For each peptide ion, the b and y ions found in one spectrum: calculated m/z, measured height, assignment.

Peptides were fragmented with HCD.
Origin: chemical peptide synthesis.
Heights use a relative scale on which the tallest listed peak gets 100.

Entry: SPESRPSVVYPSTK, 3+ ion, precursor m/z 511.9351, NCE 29
147.113; 7 (y1)
185.092; 17 (b2)
216.626; 1 (y4++)
248.160; 8 (y2)
298.158; 3 (y5++)
314.135; 3 (b3)
327.664; 1 (b6++)
335.193; 3 (y3)
371.180; 1 (b7++)
420.714; 3 (b8++)
432.245; 32 (y4)
470.248; 4 (b9++)
557.268; 3 (b5)
567.319; 3 (y10++)
595.309; 18 (y5)
600.306; 1 (b11++)
610.835; 46 (y11++)
675.357; 100 (y12++)
694.377; 8 (y6)
723.883; 30 (y13++)
741.353; 3 (b7)
840.421; 8 (b8)
939.489; 7 (b9)
977.530; 3 (y9)
1102.553; 6 (b10)

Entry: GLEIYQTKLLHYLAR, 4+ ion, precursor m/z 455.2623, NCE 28
171.113; 44 (b2)
175.119; 6 (y1)
246.156; 6 (y2)
300.155; 7 (b3)
330.185; 23 (y5++)
359.240; 15 (y3)
386.727; 4 (y6++)
414.915; 3 (y10+++)
443.269; 10 (y7++)
469.270; 62 (y11+++)
506.965; 30 (y12+++)
522.303; 52 (y4)
549.979; 28 (y13+++)
557.840; 51 (y9++)
580.340; 3 (b10++)
621.870; 31 (y10++)
659.362; 25 (y5)
703.401; 100 (y11++)
759.943; 3 (y12++)
772.446; 14 (y6)
885.531; 10 (y7)
1013.625; 4 (y8)
1114.673; 6 (y9)

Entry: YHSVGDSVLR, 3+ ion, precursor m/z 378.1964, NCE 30
175.119; 42 (y1)
194.139; 1 (y3++)
288.203; 100 (y2)
301.130; 39 (b2)
387.271; 25 (y3)
388.162; 15 (b3)
474.303; 19 (y4)
485.259; 2 (y9++)
487.230; 3 (b4)
544.251; 8 (b5)
589.330; 5 (y5)
646.352; 3 (y6)
659.278; 6 (b6)
746.310; 4 (b7)

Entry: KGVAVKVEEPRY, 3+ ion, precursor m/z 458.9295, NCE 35
182.081; 17 (y1)
218.121; 6 (y3++)
285.192; 3 (b3)
338.182; 3 (y2)
356.229; 8 (b4)
435.235; 100 (y3)
455.298; 8 (b5)
460.745; 33 (y7++)
510.280; 11 (y8++)
545.798; 19 (y9++)
564.278; 22 (y4)
583.393; 3 (b6)
595.332; 6 (y10++)
623.843; 25 (y11++)
693.320; 58 (y5)
792.389; 42 (y6)
920.484; 19 (y7)

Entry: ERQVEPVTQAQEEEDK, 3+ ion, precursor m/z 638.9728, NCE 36
147.113; 6 (y1)
262.140; 14 (y2)
286.151; 4 (b2)
321.664; 5 (b5++)
370.190; 15 (b6++)
391.182; 8 (y3)
414.210; 9 (b3)
419.725; 2 (b7++)
470.248; 5 (b8++)
513.278; 22 (b4)
520.225; 12 (y4)
569.796; 2 (b10++)
642.321; 100 (b5)
649.268; 16 (y5)
739.373; 6 (b6)
777.326; 16 (y6)
838.442; 33 (b7)
848.363; 41 (y7)
939.489; 7 (b8)
976.422; 10 (y8)
1067.548; 3 (b9)
1077.469; 24 (y9)
1138.585; 2 (b10)
1176.538; 2 (y10)
1273.591; 2 (y11)

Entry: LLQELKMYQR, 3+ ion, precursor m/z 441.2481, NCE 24
175.119; 2 (y1)
227.175; 17 (b2)
355.234; 1 (b3)
363.192; 1 (y5++)
419.734; 9 (y6++)
466.241; 6 (y3)
484.255; 10 (y7++)
548.284; 100 (y8++)
597.281; 13 (y4)
604.826; 80 (y9++)
725.376; 5 (y5)
838.460; 6 (y6)
967.503; 4 (y7)

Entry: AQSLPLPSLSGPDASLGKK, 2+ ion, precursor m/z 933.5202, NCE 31
147.113; 2 (y1)
200.103; 51 (b2)
275.208; 1 (y2)
287.135; 73 (b3)
332.229; 9 (y3)
400.219; 13 (b4)
445.313; 5 (y4)
480.261; 3 (y10++)
497.272; 9 (b5)
532.345; 6 (y5)
536.803; 2 (y11++)
603.382; 18 (y6)
610.356; 7 (b6)
628.846; 62 (y13++)
685.388; 5 (y14++)
733.914; 37 (y15++)
790.456; 12 (y16++)
815.462; 10 (y8)
833.972; 1 (y17++)
872.484; 18 (y9)
959.516; 26 (y10)
1072.600; 7 (y11)
1159.632; 9 (y12)
1256.684; 100 (y13)
1369.769; 5 (y14)
1466.821; 60 (y15)

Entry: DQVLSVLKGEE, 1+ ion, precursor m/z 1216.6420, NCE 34
148.060; 1 (y1)
244.093; 74 (b2)
334.124; 1 (y3)
343.161; 100 (b3)
456.245; 35 (b4)
462.219; 61 (y4)
543.277; 28 (b5)
575.304; 44 (y5)
642.346; 12 (b6)
674.372; 10 (y6)
755.430; 7 (b7)
761.404; 15 (y7)
874.488; 7 (y8)
940.546; 12 (b9)
973.556; 2 (y9)
1069.589; 10 (b10)
1101.615; 1 (y10)

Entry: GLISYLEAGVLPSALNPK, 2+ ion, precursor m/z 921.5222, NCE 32
147.113; 3 (y1)
171.113; 7 (b2)
244.166; 23 (y2)
284.197; 12 (b3)
358.208; 25 (y3)
371.229; 9 (b4)
471.293; 9 (y4)
534.292; 13 (b5)
542.330; 7 (y5)
629.362; 7 (y6)
647.376; 6 (b6)
726.414; 100 (y7)
776.419; 3 (b7)
839.499; 51 (y8)
847.456; 3 (b8)
904.477; 4 (b9)
938.567; 16 (y9)
995.588; 62 (y10)
1003.546; 4 (b10)
1066.625; 44 (y11)
1195.668; 38 (y12)
1308.752; 25 (y13)
1471.816; 6 (y14)
1558.848; 6 (y15)

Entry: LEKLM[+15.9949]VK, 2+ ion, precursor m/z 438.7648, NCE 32
147.113; 17 (y1)
243.134; 35 (b2)
246.181; 12 (y2)
317.701; 20 (y5++)
371.229; 5 (b3)
382.223; 13 (y6++)
393.217; 26 (y3)
484.313; 6 (b4)
506.301; 58 (y4)
631.348; 5 (b5)
634.396; 100 (y5)
730.417; 2 (b6)
763.438; 54 (y6)

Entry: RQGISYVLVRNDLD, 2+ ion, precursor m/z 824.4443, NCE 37
247.129; 3 (y2)
285.167; 3 (b2)
402.722; 5 (b7++)
455.272; 2 (b4)
459.264; 2 (b8++)
542.305; 4 (b5)
586.849; 12 (b10++)
632.300; 5 (y5)
643.870; 6 (b11++)
701.383; 100 (b12++)
705.368; 12 (b6)
731.368; 3 (y6)
757.926; 8 (b13++)
804.436; 25 (b7)
844.452; 5 (y7)
917.520; 22 (b8)
943.521; 4 (y8)
1016.589; 11 (b9)
1106.584; 4 (y9)
1193.616; 7 (y10)
1306.700; 2 (y11)
1363.722; 11 (y12)
1491.780; 6 (y13)

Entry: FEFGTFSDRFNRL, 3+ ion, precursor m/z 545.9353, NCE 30
132.102; 7 (y1)
277.118; 23 (b2)
353.211; 7 (y5++)
454.241; 3 (y7++)
527.775; 4 (y8++)
578.299; 4 (y9++)
606.810; 28 (y10++)
680.344; 100 (y11++)
705.415; 2 (y5)
744.865; 22 (y12++)